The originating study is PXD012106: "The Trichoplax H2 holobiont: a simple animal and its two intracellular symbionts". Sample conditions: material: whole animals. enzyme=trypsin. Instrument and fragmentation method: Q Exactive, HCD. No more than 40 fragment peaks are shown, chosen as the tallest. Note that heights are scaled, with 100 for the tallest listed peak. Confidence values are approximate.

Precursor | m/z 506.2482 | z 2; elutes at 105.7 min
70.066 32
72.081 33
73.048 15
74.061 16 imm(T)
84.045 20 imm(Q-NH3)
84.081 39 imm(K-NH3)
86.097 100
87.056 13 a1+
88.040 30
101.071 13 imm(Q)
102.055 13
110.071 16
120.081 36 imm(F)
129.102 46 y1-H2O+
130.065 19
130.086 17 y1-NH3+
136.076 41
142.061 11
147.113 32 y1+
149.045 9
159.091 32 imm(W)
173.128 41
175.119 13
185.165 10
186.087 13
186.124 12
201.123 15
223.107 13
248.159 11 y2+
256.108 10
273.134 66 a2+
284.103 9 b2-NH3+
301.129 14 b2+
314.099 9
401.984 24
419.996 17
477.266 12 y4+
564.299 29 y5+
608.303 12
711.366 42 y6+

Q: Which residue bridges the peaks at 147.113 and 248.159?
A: Spacing 101.046 -> threonine (T), residue mass 101.048.

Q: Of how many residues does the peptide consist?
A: Peptide length = 8 residues.

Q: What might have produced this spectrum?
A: NWFSTQTK
Estimated confidence: 0.99

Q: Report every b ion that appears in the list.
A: b2.

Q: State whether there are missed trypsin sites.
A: No site was missed.